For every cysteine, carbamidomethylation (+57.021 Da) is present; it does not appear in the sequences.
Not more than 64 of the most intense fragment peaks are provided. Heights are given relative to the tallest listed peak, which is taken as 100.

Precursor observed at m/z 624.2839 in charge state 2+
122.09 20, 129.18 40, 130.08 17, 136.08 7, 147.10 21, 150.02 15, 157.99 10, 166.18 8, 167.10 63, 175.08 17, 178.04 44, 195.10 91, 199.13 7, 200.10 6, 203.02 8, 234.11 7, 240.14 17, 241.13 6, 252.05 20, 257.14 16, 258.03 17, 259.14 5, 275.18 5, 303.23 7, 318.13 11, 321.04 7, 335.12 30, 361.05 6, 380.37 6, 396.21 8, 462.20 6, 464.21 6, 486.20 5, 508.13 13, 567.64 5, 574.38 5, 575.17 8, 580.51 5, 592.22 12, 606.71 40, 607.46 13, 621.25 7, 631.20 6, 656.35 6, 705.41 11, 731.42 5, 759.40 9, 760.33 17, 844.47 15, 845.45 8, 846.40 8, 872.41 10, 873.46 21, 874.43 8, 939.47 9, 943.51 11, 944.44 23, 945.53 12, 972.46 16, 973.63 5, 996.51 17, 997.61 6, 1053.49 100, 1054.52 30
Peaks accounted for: {"y_1 +R": 175.08, "y_2 +C": 335.12, "y_3 +E": 464.21, "y_4 +Q": 592.22, "y_5 +I": 705.41, "y_7 +SF": 939.47, "y_8 +G": 996.51, "y_9 +G": 1053.49, "b_2 +GH": 195.10, "b_3 +G": 252.05, "b_5 +GS": 396.21, "b_7 +FI": 656.35, "y_1-NH3": 157.99, "y_2-NH3": 318.13, "y_4-H2O": 574.38, "y_4-NH3": 575.17, "b_3-H2O": 234.11, "a_2": 167.10, "y_8 M+1": 997.61, "y_9 M+1": 1054.52}
Candidates:
1. GHGGSFIQECR: 0.99
Modified residues: only the fixed ones
Formula: C51H78N18O17S
Precursor error: +1.6 ppm
Backbone bonds with an ion: 9 of 10
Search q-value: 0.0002
Protein: Prickle planar cell polarity protein 2 (Prickle2, A0ABK0LLG8)
Residues: 459-469
Stretches of unproven order: G1-H2

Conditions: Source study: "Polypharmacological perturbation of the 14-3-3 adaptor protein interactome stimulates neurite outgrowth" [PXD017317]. Sample species: Rattus norvegicus. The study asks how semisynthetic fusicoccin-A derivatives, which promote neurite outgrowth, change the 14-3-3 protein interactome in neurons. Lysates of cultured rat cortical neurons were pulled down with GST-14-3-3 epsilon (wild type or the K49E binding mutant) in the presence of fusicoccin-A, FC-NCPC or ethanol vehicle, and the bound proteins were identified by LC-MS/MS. Experimental condition: material: cortical neuron lysate; time: 7 days in vitro; extract: GST-14-3-3 epsilon pull-down. Proteolysis: trypsin. The mass spectrometer was Orbitrap Fusion. Low-resolution MS/MS; allow 0.5 m/z on fragment masses.